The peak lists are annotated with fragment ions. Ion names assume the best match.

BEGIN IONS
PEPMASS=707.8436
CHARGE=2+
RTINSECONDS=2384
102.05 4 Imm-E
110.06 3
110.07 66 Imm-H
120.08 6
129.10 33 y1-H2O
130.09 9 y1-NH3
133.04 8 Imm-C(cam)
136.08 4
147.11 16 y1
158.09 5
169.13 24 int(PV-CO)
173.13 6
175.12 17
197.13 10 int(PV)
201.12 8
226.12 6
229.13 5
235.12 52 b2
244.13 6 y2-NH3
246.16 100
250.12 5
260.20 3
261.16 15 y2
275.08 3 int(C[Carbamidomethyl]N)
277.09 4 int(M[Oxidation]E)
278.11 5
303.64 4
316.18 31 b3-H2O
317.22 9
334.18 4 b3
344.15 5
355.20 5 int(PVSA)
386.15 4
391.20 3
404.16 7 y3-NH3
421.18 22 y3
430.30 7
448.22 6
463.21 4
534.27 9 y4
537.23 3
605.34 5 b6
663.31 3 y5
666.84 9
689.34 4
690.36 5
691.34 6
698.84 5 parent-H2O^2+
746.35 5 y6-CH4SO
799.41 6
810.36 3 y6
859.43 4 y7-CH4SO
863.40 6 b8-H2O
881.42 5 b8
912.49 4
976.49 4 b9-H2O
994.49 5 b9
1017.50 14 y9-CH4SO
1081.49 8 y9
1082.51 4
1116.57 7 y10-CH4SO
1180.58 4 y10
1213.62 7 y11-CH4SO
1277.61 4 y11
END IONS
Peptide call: HPVSALM[Oxidation]EIC[Carbamidomethyl]NK
Probability: 99%
PTMs: oxidation on M7 and carbamidomethylation on C10; Elemental formula: C59H99N17O19S2; Monoisotopic mass: 1413.6745 Da; Precursor error: -1.3 ppm; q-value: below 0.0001; From protein: Protein SON (SON, P18583); Position in protein: 2371-2382; Taxon: Homo sapiens; Observed mass: 1413.673 Da; Residues the ladder does not order: S4-L6

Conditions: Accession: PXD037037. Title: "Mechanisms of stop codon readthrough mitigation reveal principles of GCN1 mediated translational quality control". The study covers Caenorhabditis elegans and Homo sapiens. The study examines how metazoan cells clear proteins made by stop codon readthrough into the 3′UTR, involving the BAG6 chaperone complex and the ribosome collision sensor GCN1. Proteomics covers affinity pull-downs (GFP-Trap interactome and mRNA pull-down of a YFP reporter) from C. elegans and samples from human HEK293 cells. Protease used: trypsin. Instrument: Q Exactive HF (fragmentation by HCD).